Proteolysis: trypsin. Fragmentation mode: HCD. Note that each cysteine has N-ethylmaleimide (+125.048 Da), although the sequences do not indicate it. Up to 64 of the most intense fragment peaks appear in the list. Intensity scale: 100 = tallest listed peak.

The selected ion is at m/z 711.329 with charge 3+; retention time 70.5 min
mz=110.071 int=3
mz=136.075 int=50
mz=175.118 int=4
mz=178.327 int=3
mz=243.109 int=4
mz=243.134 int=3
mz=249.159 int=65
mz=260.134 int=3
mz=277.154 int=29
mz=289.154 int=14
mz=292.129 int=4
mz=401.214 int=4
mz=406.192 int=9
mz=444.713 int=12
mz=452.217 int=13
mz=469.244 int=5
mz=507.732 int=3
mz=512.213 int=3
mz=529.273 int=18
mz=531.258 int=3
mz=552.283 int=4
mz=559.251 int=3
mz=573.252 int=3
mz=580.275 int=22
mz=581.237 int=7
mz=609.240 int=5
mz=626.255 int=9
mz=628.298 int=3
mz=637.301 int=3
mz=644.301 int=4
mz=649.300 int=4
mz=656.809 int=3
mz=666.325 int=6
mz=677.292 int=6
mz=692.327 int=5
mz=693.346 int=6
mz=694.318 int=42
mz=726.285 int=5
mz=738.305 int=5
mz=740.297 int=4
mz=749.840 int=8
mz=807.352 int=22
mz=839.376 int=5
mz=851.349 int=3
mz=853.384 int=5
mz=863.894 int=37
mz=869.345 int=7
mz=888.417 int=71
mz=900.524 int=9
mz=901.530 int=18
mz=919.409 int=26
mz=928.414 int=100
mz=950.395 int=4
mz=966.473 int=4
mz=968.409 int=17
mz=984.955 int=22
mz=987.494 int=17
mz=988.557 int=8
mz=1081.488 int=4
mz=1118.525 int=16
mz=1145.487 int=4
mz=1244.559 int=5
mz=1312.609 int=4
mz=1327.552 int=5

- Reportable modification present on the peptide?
  Negative.

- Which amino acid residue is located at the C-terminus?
  The residue is arginine (R).

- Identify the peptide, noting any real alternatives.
  YLELDDAGHMVPFDQPER, probability 99%

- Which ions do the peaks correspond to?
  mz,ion
110.071,imm H
136.075,imm Y
175.118,y1
243.134,internal-LE
249.159,a2
277.154,b2
401.214,y3
406.192,b3
444.713,y7++
507.732,b9++
529.273,y4
573.252,b10++
628.298,y10++
644.301,y5
656.809,y11++
692.327,y12++
749.840,y13++
807.352,y14++
863.894,y15++
888.417,y7
919.409,y16-H2O++
928.414,y16++
984.955,y17++
987.494,y8
1118.525,y9
1145.487,b10
1244.559,b11
1312.609,y11

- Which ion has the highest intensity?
  The ion y16++ gives the peak at m/z 928.414; it corresponds to the last 16 residues (ELDDAGHMVPFDQPER), charge 2+.

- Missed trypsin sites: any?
  No missed sites.

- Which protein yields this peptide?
  Carboxypeptidase (AAT19DRAFT_15894, A0A2T0A546, Rhodotorula toruloides), residues 545 to 562 (other genes whose proteins hold it: 1).